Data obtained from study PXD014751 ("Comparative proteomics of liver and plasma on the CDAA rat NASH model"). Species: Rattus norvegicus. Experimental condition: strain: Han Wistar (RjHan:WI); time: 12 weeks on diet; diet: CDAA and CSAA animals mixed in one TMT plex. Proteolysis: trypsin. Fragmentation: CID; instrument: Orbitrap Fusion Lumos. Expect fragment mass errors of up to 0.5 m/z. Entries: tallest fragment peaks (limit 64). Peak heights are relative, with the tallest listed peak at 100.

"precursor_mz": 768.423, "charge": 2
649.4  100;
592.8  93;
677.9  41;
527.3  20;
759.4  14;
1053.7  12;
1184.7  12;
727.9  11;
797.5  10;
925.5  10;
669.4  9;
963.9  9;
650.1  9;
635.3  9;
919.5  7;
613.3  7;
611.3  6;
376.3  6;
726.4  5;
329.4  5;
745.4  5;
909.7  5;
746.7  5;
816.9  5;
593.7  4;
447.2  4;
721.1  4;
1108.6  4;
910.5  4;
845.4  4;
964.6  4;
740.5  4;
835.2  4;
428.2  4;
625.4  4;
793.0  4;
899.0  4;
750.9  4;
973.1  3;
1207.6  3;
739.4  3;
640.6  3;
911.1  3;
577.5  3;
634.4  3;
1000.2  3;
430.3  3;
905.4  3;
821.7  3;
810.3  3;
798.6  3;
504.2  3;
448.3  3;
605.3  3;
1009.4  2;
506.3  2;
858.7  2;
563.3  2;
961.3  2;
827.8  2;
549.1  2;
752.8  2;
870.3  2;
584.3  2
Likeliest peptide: [TMT6plex]-VVGQLAQQMIGY
Est. probability: 90%
Modifications: a TMT 6/10/11-plex tag on the N-terminus; Elemental formula: C66[13C]4H115N16[15N]O19S; Calculated monoisotopic mass: 1534.8380 Da; Explained intensity: 17%; Cleavages seen: 8 of 11; From protein: Succinate--CoA ligase [GDP-forming] subunit beta, mitochondrial (Suclg2, A0A8I6AHY6); Location: 122-133; Species: Rattus norvegicus
Identified fragments:
611.3 → y5
739.4 → y6
1108.6 → y10
1207.6 → y11
428.2 → b2
613.3 → b4
726.4 → b5
797.5 → b6
925.5 → b7
1053.7 → b8
1184.7 → b9
759.4 → precursor-H2O^2
798.6 → b6 iso1